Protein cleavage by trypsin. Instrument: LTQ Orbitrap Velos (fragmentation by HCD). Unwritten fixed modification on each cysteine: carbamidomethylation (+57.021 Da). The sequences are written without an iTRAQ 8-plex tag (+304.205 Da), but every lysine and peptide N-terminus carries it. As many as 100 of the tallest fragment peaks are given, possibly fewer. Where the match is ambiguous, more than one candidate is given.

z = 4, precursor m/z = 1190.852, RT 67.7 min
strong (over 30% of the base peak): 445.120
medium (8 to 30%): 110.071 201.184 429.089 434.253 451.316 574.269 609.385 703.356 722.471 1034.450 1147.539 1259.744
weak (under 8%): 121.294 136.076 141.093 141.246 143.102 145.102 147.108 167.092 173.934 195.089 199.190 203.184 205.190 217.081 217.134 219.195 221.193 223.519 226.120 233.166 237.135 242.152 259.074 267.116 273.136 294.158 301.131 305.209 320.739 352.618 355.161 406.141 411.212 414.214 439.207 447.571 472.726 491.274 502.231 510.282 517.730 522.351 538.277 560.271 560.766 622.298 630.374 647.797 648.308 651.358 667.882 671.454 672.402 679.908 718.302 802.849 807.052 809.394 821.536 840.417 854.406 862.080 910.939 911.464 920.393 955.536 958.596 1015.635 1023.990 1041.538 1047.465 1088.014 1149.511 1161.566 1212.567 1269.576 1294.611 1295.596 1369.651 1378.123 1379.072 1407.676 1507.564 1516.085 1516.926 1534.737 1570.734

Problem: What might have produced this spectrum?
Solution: EGPDGCNIFIYHLPQEFTDSEILQM(+15.99)FVPFGHVISAK (confident, 99%)

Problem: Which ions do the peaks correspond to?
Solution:
110.071 Imm-H
136.076 Imm-Y
294.158 int(GHV)
305.209 tag ion
355.161 int(PQE)
414.214 int(IYH)
434.253 b1
439.207 int(PFGH)
451.316 y1
491.274 b2
502.231 int(PQEF)
522.351 y2
538.277 int(PFGHV)
609.385 y3
630.374 y9^2
651.358 int(PFGHVI)
679.908 y10^2
703.356 b4
718.302 int(PQEFTD)
722.471 y4
821.536 y5
854.406 b12^2
910.939 b13^2
920.393 b6
958.596 y6
1015.635 y7
1034.450 b7
1088.014 b16^2
1147.539 b8
1161.566 b17^2
1259.744 y9
1269.576 b19^2
1294.611 b9
1295.596 b9 M+1
1407.676 b10
1570.734 b11

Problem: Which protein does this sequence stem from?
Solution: CUGBP Elav-like family member 3 (Celf3, A0A8I6AGJ7, Rattus norvegicus), residues 411 to 446; it is shared, with other genes numbering 1.